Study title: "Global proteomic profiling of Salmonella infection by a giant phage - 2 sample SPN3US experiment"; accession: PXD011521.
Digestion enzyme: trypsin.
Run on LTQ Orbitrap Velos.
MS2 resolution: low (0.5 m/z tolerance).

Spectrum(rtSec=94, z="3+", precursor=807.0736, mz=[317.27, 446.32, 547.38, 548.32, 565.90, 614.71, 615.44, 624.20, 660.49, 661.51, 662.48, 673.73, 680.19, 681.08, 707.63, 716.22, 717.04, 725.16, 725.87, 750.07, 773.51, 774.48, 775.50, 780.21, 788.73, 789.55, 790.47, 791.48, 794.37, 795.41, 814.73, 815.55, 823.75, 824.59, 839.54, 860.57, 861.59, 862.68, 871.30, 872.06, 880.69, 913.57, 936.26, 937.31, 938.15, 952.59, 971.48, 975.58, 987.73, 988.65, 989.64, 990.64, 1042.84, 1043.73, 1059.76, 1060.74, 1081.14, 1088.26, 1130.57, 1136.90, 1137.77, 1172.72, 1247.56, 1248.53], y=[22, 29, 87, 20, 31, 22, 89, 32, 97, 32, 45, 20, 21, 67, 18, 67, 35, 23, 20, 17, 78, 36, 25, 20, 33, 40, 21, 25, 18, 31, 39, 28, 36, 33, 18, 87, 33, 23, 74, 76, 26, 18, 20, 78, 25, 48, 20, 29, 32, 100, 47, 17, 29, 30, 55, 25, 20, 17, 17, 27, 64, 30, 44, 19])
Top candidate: AN(deam)DAAGDGTTTATVLAQSIITEGLK [moderate]
Identified fragments: 317.27: y3, 446.32: y4, 547.38: y5, 548.32: y5 isotope, 565.90: b13-H2O++, 615.44: b14-H2O++, 624.20: b14++, 660.49: y6, 661.51: y6 isotope, 681.08: b15++, 707.63: b16-H2O++, 716.22: b16++, 773.51: y7, 774.48: y7 isotope, 823.75: y16++, 860.57: y8, 861.59: y8 isotope, 880.69: b19++, 937.31: b20++, 987.73: b21++, 988.65: y9, 989.64: y9 isotope, 1059.76: y10 or y22++, 1130.57: b13-H2O, 1172.72: y11, 1247.56: b14, 1248.53: b14 isotope